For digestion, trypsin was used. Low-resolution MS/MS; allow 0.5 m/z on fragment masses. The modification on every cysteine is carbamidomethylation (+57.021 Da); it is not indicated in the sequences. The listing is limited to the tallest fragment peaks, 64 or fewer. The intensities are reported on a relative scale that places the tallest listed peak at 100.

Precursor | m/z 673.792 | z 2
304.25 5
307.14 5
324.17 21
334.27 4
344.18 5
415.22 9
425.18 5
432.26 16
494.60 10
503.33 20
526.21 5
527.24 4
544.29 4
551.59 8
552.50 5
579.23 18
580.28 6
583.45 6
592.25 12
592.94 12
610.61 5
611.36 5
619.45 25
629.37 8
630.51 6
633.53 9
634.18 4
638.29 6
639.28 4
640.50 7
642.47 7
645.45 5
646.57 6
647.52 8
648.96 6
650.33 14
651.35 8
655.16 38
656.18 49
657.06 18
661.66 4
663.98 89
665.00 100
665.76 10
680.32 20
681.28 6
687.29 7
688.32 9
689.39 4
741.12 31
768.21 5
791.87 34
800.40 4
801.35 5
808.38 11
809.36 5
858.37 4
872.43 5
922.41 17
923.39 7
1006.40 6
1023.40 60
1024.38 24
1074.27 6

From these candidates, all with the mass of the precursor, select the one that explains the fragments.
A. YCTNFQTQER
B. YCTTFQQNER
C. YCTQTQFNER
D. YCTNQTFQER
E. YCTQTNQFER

Choose D, YCTNQTFQER. The number of matched b and y ions is 9 for A, 8 for B, 6 for C, 11 for D and 8 for E.

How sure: near certain
Ions assigned:
304.25,y2
324.17,b2
415.22,y3-NH3
425.18,b3
432.26,y3
503.33,y8-H2O++
579.23,y4
580.28,y4 isotope
592.25,y9++
665.00,parent-H2O++
680.32,y5
681.28,y5 isotope
768.21,b6
808.38,y6
809.36,y6 isotope
922.41,y7
923.39,y7 isotope
1006.40,y8-NH3
1023.40,y8
1024.38,y8 isotope